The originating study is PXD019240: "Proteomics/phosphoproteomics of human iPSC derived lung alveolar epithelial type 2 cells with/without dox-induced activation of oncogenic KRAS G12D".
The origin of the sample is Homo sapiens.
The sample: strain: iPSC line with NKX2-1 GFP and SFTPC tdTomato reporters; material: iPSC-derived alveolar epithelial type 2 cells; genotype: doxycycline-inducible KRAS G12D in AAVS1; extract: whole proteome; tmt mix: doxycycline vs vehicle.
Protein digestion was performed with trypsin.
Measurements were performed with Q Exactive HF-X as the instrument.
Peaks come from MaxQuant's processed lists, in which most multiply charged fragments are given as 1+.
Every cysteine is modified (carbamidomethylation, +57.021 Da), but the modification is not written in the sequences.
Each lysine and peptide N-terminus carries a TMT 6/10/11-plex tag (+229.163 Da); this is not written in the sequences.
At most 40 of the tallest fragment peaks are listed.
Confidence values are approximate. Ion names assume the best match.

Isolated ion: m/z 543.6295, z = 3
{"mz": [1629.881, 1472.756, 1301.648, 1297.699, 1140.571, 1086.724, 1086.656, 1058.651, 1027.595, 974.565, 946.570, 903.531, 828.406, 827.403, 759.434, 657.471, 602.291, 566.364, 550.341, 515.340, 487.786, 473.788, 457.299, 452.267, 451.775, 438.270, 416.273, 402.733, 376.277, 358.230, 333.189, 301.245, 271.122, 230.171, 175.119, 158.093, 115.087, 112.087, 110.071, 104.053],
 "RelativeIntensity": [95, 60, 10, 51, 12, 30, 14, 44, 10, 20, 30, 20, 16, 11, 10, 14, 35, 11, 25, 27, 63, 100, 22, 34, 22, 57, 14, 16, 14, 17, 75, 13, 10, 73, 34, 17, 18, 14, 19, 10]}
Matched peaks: {"y3": 333.189, "whole tag": 230.171, "y6": 602.291, "y1": 175.119, "b3": 515.340, "y1-NH3": 158.093, "R-NH3 immonium": 112.087, "b2": 416.273, "a1": 301.245, "y8": 827.403, "b7": 1027.595, "M immonium": 104.053}
Call: VSVMRPQPGDTGR (confidence 99%)
PTMs: only the fixed ones
Theoretical neutral mass: 1627.8667 Da
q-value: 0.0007
Protein match: Anthrax toxin receptor 1 (ANTXR1, Q9H6X2)
Taxon: Homo sapiens
Neutral mass: 1627.867 Da
Order not shown by the fragments: V1-S2, M4-R5, P6-Q7, P8-D10, T11-G12